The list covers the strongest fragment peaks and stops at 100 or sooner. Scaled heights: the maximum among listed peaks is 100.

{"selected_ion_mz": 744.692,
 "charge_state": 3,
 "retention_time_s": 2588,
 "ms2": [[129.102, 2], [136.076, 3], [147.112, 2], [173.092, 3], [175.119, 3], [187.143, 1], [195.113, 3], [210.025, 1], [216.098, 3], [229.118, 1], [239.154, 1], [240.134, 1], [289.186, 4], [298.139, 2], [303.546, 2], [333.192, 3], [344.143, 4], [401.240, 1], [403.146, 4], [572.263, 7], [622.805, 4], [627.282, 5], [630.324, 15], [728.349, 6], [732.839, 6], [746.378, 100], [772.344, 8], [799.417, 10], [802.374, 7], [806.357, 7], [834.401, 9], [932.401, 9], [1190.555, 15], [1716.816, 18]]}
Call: TADDILEANVDKSTEPAEWK (fairly confident)
PTMs: none; Chemical formula: C96H150N24O37; Explained intensity: 23%; Cleavages seen: 7 of 19; Neutral mass: 2231.054 Da; Order taken from the database: T1-A2, E7-V10, D11-E15, P16-E18
Assignments: {"147.11": "y_1 +K", "333.19": "y_2 +W", "630.32": "y_5 +PAE", "1190.56": "y_10", "802.37": "y_14++", "173.09": "b_2 +TA", "403.15": "b_4 +DD", "129.10": "y_1-H2O", "728.35": "b_14-H2O++", "298.14": "EPA internal", "344.14": "DDI internal"}

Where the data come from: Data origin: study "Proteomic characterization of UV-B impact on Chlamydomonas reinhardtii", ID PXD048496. The sample was prepared from Chlamydomonas reinhardtii. Protease for the digest: trypsin. Run on Q Exactive HF.